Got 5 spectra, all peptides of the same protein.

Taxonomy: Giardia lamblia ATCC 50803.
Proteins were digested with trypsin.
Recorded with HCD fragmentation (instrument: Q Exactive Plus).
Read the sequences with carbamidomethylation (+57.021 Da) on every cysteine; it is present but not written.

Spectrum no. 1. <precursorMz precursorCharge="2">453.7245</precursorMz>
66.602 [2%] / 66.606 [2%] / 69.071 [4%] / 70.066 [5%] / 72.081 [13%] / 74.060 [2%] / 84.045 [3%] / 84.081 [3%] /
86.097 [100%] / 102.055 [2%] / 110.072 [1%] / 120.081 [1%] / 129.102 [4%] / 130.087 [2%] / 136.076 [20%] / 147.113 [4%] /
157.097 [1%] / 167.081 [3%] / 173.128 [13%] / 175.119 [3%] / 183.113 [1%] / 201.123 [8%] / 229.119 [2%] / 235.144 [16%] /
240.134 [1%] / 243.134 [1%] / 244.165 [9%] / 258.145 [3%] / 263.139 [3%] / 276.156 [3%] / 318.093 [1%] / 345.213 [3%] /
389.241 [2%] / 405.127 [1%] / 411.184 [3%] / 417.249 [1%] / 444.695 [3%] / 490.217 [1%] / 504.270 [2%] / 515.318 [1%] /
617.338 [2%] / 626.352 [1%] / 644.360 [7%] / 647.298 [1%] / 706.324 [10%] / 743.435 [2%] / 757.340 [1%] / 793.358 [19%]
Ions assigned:
* 147.113 = y1+ +K
* 276.156 = y2+ +E
* 389.241 = y3+ +L
* 504.270 = y4+ +D
* 706.324 = y6+ +SD
* 793.358 = y7+ +S
* 201.123 = b2+ +IS
* 129.102 = y1-H2O+
* 130.087 = y1-NH3+
* 258.145 = y2-H2O+
* 183.113 = b2-H2O+
* 173.128 = a2+
* 229.119 = internal DL
* 243.134 = internal LE
* 318.093 = internal SDD
* 405.127 = internal SSDD
* 84.045 = Imm-E-H2O
* 84.081 = Imm-K-NH3
* 86.097 = Imm-L/I
* 102.055 = Imm-E
Hits:
1. ISSDDLEK | 0.99

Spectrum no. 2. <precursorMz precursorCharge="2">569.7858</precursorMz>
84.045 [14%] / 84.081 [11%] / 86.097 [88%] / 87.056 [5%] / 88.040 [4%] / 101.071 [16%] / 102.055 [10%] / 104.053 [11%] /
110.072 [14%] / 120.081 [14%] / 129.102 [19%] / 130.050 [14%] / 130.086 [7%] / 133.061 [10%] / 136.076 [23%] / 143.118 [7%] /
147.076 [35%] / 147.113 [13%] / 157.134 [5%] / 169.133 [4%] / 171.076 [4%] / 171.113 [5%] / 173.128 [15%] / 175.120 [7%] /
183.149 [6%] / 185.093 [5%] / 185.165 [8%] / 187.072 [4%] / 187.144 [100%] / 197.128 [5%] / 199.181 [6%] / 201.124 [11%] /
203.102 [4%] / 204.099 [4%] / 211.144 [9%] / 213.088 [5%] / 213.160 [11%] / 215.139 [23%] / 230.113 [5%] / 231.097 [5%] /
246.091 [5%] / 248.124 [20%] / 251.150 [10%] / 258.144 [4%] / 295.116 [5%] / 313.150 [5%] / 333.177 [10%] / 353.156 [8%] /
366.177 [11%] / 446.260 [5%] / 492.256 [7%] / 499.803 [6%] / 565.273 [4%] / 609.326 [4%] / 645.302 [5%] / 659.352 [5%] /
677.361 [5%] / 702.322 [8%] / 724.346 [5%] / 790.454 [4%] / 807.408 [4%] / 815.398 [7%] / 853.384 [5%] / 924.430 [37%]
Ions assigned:
* 147.113 = y1+ +K
* 333.177 = y3+ +GE
* 446.260 = y4+ +L
* 609.326 = y5+ +Y
* 724.346 = y6+ +D
* 924.430 = y8+ +AE
* 215.139 = b2+ +TI
* 129.102 = y1-H2O+
* 130.086 = y1-NH3+
* 258.144 = y2-H2O+
* 197.128 = b2-H2O+
* 187.144 = a2+
* 143.118 = internal LG-CO
* 171.113 = internal LG
* 187.072 = internal GE
* 84.045 = Imm-E-H2O
* 84.081 = Imm-K-NH3
* 86.097 = Imm-L/I
* 88.040 = Imm-D
* 102.055 = Imm-E
* 136.076 = Imm-Y
Hits:
1. TIAEDYLGEK | 0.99

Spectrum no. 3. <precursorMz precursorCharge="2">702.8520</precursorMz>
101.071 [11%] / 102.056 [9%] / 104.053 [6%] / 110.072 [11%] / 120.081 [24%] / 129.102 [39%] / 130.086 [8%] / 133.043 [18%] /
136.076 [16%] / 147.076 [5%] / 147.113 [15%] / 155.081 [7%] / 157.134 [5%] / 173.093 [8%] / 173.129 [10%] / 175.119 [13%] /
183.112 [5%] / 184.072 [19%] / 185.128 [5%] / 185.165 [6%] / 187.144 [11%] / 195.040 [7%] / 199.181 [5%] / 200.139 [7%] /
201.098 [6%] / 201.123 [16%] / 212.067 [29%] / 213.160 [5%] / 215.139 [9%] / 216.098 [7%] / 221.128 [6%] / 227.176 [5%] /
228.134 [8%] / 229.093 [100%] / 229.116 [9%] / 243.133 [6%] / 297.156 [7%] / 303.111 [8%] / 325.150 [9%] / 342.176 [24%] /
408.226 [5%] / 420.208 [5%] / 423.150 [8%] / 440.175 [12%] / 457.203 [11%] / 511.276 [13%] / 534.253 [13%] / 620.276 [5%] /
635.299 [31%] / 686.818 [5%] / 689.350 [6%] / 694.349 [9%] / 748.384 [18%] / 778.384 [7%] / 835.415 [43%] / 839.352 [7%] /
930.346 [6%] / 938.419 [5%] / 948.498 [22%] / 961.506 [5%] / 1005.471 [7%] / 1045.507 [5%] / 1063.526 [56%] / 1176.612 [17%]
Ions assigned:
* 147.113 = y1+ +K
* 420.208 = y4+ +TGD
* 534.253 = y5+ +N
* 635.299 = y6+ +T
* 748.384 = y7+ +I
* 835.415 = y8+ +S
* 948.498 = y9+ +L
* 1063.526 = y10+ +D
* 1176.612 = y11+ +I
* 229.093 = b2+ +NN
* 342.176 = b3+ +I
* 457.203 = b4+ +D
* 129.102 = y1-H2O+
* 130.086 = y1-NH3+
* 1045.507 = y10-H2O+
* 212.067 = b2-NH3+
* 325.150 = b3-NH3+
* 440.175 = b4-NH3+
* 201.098 = a2+
* 173.129 = internal LS-CO
* 183.112 = internal LS-H2O
* 187.144 = internal IT-CO
* 200.139 = internal NI-CO
* 201.123 = internal LS
* 215.139 = internal IT
* 216.098 = internal TN
* 228.134 = internal NI
* 229.116 = internal ID
Hits:
1. NNIDLSITNTGDK | 0.99

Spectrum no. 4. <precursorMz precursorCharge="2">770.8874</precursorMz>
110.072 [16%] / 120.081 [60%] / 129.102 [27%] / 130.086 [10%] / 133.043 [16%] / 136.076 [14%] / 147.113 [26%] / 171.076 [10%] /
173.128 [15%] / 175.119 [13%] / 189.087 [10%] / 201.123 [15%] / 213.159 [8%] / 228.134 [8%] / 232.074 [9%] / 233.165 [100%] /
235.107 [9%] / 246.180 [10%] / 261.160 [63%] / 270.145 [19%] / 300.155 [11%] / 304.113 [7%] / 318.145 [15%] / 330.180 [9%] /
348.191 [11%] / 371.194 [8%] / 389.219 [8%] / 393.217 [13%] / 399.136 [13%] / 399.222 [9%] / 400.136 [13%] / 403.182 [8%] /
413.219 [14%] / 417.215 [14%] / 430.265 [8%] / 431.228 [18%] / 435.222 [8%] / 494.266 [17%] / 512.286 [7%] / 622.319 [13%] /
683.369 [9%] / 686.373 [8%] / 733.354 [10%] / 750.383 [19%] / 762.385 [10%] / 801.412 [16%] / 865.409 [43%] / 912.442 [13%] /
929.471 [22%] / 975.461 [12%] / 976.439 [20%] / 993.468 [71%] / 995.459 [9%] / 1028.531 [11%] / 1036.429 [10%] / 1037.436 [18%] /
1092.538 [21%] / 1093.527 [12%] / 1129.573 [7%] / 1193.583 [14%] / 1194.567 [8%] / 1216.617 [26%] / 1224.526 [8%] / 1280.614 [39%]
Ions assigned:
* 147.113 = y1+ +K
* 246.180 = y2+ +V
* 393.217 = y3+ +M(ox)
* 494.266 = y4+ +T
* 622.319 = y5+ +Q
* 750.383 = y6+ +Q
* 865.409 = y7+ +D
* 993.468 = y8+ +Q
* 1092.538 = y9+ +V
* 1193.583 = y10+ +T
* 1280.614 = y11+ +S
* 261.160 = b2+ +IF
* 348.191 = b3+ +S
* 129.102 = y1-H2O+
* 130.086 = y1-NH3+
* 430.265 = y4-CH4SO+
* 733.354 = y6-NH3+
* 801.412 = y7-CH4SO+
* 929.471 = y8-CH4SO+
* 975.461 = y8-H2O+
* 976.439 = y8-NH3+
* 1028.531 = y9-CH4SO+
* 1216.617 = y11-CH4SO+
* 330.180 = b3-H2O+
* 431.228 = b4-H2O+
* 233.165 = a2+
* 171.076 = internal ST-H2O
* 173.128 = internal TV-CO
* 189.087 = internal ST
* 201.123 = internal TV
* 228.134 = internal VQ
* 235.107 = internal FS
* 435.222 = internal FSTV
* 120.081 = Imm-F
Hits:
1. IFSTVQDQQTM(ox)VK | 0.99

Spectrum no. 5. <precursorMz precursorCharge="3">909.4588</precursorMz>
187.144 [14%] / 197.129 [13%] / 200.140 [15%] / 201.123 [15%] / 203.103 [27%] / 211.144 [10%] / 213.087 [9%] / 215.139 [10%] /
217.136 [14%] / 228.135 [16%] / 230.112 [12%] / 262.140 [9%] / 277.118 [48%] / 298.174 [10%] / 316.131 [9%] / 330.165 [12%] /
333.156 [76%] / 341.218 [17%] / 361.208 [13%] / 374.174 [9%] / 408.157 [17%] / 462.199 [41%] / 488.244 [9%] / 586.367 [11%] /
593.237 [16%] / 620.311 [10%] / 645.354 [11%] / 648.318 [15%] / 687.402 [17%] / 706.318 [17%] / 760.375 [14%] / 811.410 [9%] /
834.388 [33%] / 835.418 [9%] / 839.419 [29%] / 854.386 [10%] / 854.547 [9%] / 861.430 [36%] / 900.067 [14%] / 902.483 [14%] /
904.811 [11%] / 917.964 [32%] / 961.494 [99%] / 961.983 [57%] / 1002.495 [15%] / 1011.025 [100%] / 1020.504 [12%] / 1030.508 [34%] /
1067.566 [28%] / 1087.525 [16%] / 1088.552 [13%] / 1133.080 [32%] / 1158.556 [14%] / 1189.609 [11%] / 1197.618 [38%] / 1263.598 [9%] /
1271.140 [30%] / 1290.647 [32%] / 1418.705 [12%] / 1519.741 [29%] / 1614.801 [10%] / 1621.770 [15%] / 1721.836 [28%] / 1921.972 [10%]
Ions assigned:
* 262.140 = y2+ +DK
* 361.208 = y3+ +V
* 645.354 = y6+ +GNI
* 902.483 = y8+ +KE
* 1088.552 = y10+ +AD
* 1189.609 = y11+ +T
* 1290.647 = y12+ +T
* 1418.705 = y13+ +Q
* 1519.741 = y14+ +T
* 760.375 = y14++
* 1721.836 = y16+ +TT
* 861.430 = y16++
* 917.964 = y17++ +I
* 1921.972 = y18+ +S
* 961.494 = y18++
* 1011.025 = y19++ +V
* 1067.566 = y20++ +I
* 1133.080 = y21++ +M
* 1197.618 = y22++ +E
* 1271.140 = y23++ +F
* 333.156 = b3+ +NAF
* 462.199 = b4+ +E
* 593.237 = b5+ +M
* 706.318 = b6+ +I
* 1002.495 = y19-NH3++
* 316.131 = b3-NH3+
* 1621.770 = b15-NH3+
* 187.144 = internal IT-CO
* 197.129 = internal IT-H2O
* 200.140 = internal NI-CO
* 201.123 = internal SI
* 203.103 = internal TT
* 215.139 = internal IT
* 228.135 = internal NI
* 230.112 = internal TQ
* 277.118 = internal FE
* 374.174 = internal EMI
* 408.157 = internal FEM
Hits:
1. NAFEMIVSITTTQTTADKEGNIVDK | 0.99

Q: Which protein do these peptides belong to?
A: Bip (GL50803_0017121, A0A644F4P9, Giardia intestinalis).

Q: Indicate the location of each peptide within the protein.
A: TIAEDYLGEK (144-153), NNIDLSITNTGDK (268-280), IFSTVQDQQTMVK (454-466), NAFEMIVSITTTQTTADKEGNIVDK (567-591), ISSDDLEK (592-599).

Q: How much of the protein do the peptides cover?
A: 69 of 662 residues, which is 10%.